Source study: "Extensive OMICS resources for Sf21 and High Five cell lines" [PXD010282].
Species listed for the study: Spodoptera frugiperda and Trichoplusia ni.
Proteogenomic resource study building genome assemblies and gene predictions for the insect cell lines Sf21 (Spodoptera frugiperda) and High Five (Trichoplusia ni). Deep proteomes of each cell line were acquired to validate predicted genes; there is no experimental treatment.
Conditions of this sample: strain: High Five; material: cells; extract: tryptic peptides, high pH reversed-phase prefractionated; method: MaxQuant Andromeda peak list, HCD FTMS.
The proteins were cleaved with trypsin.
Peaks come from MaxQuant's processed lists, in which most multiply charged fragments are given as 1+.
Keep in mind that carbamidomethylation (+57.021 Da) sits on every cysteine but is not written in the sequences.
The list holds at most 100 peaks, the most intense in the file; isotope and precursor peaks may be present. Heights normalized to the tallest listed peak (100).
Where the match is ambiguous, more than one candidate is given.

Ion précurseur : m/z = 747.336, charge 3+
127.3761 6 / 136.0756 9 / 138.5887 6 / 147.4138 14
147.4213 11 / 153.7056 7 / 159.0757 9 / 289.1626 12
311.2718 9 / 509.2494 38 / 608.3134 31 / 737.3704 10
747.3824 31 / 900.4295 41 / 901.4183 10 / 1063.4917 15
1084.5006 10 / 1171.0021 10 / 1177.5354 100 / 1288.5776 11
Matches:
#1 NKLKADDDAYDSLEEEDNR (weak)
Measured neutral mass: 2238.986 Da
Fragment ions: b8 = 900.4295 | y18 2+ = 1063.4917 | y2 = 289.1626 | imm Y = 136.0756